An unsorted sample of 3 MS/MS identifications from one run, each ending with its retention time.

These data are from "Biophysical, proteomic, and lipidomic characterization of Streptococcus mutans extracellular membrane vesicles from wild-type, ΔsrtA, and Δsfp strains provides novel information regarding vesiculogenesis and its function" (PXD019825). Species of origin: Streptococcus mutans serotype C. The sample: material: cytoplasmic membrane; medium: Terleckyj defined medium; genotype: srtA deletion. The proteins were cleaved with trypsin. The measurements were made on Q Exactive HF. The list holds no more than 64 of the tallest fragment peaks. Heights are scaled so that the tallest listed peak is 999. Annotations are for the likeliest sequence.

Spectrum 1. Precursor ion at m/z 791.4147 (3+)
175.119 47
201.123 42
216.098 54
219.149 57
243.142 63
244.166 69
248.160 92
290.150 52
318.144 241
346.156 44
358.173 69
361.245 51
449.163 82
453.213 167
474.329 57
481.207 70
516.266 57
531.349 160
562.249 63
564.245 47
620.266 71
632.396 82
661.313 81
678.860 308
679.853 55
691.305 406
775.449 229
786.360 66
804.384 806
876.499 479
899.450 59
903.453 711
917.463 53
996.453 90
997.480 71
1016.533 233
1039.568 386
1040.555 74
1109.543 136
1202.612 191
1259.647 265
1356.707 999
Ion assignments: y2 +TK at 248.160, y3 +I at 361.245, y4 +L at 474.329, y5 +G at 531.349, y6 +T at 632.396, y7 +E(me) at 775.449, y8 +T at 876.499, y9 +Y at 1039.568, y10 +Y at 1202.612, y11 +G at 1259.647, y12 +P at 1356.707, y12(2+) at 678.860, b2 +NK at 243.142, b3 +D at 358.173, b5 +FD at 620.266, b6 +A at 691.305, b6(2+) at 346.156, b7 +I at 804.384, b8 +V at 903.453, b9 +I at 1016.533, b18-18(2+) at 997.480, PGY internal at 318.144, DFDA internal at 449.163, PGYY internal at 481.207
Leading candidate: NKDFDAIVIPGYYTE(me)TGLITK
Confidence in the match: 0.90
RT: 103.4 min

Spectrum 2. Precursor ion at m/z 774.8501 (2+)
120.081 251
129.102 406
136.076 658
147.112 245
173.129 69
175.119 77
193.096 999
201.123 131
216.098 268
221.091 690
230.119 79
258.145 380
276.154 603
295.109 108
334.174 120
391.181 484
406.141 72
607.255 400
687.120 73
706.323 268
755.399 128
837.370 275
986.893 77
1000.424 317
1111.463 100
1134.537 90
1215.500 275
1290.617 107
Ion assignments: y1 +K at 147.112, y2 +E at 276.154, y3 +N(deam) at 391.181, y5 +TD at 607.255, y6 +V at 706.323, y7 +M at 837.370, y8 +Y at 1000.424, b2 +GY at 221.091, b3 +L at 334.174, y1-18 at 129.102, y2-18 at 258.145, y9-17 at 1111.463, a2 at 193.096, LS-28 internal at 173.129, LS internal at 201.123, SQ internal at 216.098, YM internal at 295.109, Y immonium at 136.076
Leading candidate: GYLSQYMVTDN(deam)EK
Confidence in the match: 0.99
RT: 66.8 min

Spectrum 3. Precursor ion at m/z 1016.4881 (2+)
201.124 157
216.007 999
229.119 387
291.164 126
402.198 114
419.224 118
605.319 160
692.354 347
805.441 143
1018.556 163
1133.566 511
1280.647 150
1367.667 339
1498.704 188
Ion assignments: y3 +SGK at 291.164, y4 +Q at 419.224, y6 +SV at 605.319, y7 +S at 692.354, y8 +L at 805.441, y10 +NV at 1018.556, y11 +N(deam) at 1133.566, y12 +F at 1280.647, y13 +S at 1367.667, y14 +M at 1498.704, b2 +VE at 229.119, y4-17 at 402.198, a2 at 201.124
Leading candidate: VEFSAMSFN(deam)NVLSSVQSGK
Confidence in the match: 0.90
Alternative assignments: VEFSAMSFNN(deam)VLSSVQSGK 0.05
RT: 101.3 min